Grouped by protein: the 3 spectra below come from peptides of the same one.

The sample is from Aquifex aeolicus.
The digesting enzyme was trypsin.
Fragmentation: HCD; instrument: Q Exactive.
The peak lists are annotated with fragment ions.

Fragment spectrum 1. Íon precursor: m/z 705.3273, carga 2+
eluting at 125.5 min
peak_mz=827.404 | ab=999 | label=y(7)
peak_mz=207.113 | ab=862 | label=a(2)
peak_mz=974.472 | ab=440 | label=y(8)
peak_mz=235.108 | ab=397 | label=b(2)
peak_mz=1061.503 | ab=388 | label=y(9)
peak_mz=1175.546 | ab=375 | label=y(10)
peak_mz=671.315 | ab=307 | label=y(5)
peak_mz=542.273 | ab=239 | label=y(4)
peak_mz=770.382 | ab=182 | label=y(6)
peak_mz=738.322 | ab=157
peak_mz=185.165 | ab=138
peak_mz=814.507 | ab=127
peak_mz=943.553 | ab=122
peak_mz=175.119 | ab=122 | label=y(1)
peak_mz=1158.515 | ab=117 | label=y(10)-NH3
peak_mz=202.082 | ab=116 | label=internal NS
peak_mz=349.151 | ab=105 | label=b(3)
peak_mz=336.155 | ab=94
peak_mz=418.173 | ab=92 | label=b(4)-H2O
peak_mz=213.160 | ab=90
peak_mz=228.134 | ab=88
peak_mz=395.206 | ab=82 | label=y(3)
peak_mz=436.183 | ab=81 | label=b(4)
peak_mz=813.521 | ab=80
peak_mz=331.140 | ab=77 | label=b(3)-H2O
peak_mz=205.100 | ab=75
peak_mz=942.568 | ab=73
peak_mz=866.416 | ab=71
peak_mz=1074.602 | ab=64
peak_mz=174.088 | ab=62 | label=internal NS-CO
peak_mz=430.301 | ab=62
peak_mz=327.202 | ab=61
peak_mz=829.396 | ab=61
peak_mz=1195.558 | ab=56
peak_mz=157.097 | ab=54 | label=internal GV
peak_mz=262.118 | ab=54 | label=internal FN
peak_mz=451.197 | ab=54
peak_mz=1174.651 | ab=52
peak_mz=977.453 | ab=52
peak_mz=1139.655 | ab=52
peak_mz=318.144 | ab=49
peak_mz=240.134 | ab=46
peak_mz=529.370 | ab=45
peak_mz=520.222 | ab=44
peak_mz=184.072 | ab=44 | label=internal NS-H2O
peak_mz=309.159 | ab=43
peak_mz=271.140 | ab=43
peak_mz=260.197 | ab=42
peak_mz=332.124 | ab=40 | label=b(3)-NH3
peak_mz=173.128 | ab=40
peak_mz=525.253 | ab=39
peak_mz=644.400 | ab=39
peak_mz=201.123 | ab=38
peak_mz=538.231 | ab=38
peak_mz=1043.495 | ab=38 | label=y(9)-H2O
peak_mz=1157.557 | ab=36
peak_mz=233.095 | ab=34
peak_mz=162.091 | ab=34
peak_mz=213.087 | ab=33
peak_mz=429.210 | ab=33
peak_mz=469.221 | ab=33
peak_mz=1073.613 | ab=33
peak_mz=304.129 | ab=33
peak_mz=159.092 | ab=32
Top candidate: SFNSFGVEFGYR, 99%

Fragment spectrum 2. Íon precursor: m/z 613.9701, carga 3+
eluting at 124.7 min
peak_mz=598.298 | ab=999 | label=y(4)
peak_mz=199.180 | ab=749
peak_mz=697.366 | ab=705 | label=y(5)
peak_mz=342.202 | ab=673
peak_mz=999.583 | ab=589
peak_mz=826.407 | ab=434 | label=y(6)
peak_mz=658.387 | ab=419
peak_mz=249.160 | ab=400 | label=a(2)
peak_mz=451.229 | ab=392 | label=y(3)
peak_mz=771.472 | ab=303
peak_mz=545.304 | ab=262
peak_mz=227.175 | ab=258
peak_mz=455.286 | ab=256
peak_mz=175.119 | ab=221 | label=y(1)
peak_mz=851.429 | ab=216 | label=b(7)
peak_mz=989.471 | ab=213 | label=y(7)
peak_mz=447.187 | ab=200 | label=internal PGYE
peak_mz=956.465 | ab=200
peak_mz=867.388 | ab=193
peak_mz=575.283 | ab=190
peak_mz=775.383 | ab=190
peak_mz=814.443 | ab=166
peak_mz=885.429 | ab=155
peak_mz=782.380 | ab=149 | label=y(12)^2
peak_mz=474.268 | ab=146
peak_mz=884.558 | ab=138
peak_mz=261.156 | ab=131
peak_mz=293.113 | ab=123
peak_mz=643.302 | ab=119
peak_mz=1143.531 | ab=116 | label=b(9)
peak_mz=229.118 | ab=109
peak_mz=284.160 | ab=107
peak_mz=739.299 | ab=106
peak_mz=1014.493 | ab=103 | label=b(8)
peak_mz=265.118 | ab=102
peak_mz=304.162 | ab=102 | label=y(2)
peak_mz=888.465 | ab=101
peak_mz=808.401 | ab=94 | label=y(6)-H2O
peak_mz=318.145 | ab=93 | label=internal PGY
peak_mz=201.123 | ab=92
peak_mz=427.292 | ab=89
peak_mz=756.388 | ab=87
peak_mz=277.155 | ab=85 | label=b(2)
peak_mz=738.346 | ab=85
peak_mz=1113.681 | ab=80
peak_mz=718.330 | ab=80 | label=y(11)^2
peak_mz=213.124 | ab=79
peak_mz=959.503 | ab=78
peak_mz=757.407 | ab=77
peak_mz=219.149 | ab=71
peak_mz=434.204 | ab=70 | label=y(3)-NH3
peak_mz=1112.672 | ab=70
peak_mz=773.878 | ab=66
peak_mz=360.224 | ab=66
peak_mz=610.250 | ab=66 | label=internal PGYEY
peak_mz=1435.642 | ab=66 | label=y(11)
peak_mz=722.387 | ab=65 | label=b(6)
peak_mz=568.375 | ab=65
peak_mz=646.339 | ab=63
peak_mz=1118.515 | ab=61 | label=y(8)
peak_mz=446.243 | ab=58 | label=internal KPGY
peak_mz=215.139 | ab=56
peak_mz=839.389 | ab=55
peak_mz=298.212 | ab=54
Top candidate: YIKPGYEYEVFFER, 99%
Probably mixed in: IIDLLIANVNK, 2+, precursor 613.38. Ions: b(2) 227.18, y(2) 261.16, b(3) 342.20, y(3) 360.22, b(4) 455.29, y(4) 474.27, y(5) 545.30, y(6) 658.39, y(7) 771.47, y(8) 884.56, y(9) 999.58, y(10) 1112.67

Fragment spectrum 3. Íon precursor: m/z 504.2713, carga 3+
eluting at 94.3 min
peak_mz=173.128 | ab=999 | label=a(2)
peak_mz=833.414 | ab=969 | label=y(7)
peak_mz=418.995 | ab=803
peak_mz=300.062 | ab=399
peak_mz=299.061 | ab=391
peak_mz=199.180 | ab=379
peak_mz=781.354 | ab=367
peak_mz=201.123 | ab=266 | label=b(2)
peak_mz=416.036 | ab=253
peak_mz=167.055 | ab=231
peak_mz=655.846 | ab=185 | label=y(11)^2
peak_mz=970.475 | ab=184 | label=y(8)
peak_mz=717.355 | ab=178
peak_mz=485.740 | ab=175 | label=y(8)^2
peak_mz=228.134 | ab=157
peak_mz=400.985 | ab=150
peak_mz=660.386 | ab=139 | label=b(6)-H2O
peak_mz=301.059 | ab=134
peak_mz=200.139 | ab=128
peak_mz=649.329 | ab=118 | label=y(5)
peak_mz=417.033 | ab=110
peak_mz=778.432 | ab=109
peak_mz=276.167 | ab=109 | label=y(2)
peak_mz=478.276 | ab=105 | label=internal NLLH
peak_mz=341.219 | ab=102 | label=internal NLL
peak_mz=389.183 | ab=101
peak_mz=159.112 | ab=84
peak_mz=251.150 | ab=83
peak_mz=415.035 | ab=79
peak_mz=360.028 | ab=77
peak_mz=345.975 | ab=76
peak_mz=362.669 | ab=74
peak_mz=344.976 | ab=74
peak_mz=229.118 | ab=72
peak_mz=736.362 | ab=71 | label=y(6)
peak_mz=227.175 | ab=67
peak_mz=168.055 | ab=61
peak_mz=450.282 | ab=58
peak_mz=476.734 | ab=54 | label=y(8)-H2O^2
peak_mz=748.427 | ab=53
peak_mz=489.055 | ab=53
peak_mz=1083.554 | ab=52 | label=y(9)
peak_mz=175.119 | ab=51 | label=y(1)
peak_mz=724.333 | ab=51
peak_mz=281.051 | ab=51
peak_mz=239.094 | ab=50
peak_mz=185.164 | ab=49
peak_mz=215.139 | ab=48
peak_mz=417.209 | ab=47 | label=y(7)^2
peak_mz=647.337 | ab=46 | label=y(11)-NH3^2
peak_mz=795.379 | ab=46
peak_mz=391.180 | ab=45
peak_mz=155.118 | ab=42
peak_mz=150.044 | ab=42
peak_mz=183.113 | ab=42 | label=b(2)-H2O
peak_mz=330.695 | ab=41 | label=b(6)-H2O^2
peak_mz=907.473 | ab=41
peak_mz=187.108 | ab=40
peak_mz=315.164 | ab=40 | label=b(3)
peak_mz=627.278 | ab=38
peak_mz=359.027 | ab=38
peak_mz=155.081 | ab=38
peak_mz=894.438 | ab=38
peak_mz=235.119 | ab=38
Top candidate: TVNLLHPSPFETR, 99%

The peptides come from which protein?
Peptide maturation (pmbA, O67719).

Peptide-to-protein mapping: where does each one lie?
YIKPGYEYEVFFER (11-24), SFNSFGVEFGYR (153-164), TVNLLHPSPFETR (210-222).

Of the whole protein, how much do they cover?
In residues: 39 of 441, or 9%.